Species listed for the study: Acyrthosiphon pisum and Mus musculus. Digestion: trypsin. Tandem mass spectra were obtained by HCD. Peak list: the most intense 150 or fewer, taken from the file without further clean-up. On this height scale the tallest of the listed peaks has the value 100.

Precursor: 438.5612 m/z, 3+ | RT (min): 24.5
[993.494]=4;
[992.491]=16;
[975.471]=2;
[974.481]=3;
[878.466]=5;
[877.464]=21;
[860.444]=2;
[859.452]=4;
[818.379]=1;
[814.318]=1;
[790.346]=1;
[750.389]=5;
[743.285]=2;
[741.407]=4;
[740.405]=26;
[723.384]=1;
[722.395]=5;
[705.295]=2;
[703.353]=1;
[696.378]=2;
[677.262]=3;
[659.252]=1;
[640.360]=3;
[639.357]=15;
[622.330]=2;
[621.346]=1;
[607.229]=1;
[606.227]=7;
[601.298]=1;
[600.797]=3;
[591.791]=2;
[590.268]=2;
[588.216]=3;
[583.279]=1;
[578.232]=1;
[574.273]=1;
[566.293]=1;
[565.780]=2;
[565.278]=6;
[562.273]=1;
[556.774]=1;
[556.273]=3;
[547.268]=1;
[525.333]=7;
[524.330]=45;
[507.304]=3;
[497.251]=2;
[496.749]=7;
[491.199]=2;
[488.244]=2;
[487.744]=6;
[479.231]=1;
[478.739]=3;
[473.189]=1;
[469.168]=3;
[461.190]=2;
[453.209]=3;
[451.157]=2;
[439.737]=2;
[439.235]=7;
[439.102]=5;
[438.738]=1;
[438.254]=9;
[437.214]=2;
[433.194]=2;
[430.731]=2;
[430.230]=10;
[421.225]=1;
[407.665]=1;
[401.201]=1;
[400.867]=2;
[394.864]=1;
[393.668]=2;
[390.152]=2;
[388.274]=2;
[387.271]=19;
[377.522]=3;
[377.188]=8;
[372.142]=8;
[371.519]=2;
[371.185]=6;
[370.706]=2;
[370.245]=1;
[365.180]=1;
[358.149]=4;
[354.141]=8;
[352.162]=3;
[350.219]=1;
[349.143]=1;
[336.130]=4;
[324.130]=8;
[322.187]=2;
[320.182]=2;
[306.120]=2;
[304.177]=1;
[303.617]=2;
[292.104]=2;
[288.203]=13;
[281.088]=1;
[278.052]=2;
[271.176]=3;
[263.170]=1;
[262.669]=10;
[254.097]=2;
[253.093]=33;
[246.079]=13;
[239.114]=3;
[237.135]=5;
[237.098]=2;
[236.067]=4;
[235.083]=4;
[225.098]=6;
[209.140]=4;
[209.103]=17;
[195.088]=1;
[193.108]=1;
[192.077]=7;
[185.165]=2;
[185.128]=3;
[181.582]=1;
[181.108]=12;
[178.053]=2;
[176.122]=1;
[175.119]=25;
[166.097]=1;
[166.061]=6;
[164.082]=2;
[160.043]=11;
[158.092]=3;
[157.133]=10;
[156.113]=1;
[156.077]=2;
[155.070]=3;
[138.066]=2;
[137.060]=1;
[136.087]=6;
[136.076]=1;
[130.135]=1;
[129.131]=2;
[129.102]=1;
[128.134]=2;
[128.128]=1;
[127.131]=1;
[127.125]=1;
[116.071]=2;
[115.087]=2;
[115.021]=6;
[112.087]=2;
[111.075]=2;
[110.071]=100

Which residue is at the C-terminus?
Arginine [R].

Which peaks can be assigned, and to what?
{"110.071": "imm H", "111.075": "imm H+i", "112.087": "imm R-17", "157.133": "a2", "158.092": "y1-17", "175.119": "y1", "176.122": "y1+i", "181.108": "internal-AH-28", "185.128": "b2", "209.103": "internal-AH", "209.140": "internal-HV-28", "225.098": "internal-HD-28", "237.135": "internal-HV", "239.114": "internal-HT", "253.093": "internal-HD", "254.097": "internal-HD+i", "262.669": "y4(2+)", "263.170": "y4(2+)+i", "271.176": "y2-17", "288.203": "y2", "304.177": "b3-18", "320.182": "y5(2+)", "322.187": "b3", "324.130": "internal-AHD", "336.130": "internal-DHT-18", "350.219": "internal-HVI", "352.162": "internal-DHV", "354.141": "internal-DHT", "370.245": "y3-17", "370.706": "y6(2+)", "377.188": "y9(3+)", "377.522": "y9(3+)+i", "387.271": "y3", "388.274": "y3+i", "390.152": "internal-HDH", "400.867": "y10(3+)", "401.201": "y10(3+)+i", "430.230": "y7-18(2+)", "430.731": "y7-18(2+)+i", "453.209": "internal-TDHV", "461.190": "internal-AHDH", "469.168": "internal-DHTD", "487.744": "y8-18(2+)", "488.244": "y8-18(2+)+i", "491.199": "internal-HDHT", "496.749": "y8(2+)", "497.251": "y8(2+)+i", "507.304": "y4-17", "524.330": "y4", "525.333": "y4+i", "565.278": "y9(2+)", "565.780": "y9(2+)+i", "574.273": "b5", "591.791": "y10-18(2+)", "600.797": "y10(2+)", "601.298": "y10(2+)+i", "621.346": "y5-18", "622.330": "y5-17", "639.357": "y5", "640.360": "y5+i", "722.395": "y6-18", "723.384": "y6-17", "740.405": "y6", "741.407": "y6+i", "790.346": "b7", "859.452": "y7-18", "860.444": "y7-17", "877.464": "y7", "878.466": "y7+i", "974.481": "y8-18", "975.471": "y8-17", "992.491": "y8", "993.494": "y8+i"}

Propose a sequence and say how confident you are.
IAHDHTDHVIR
Match probability: 99%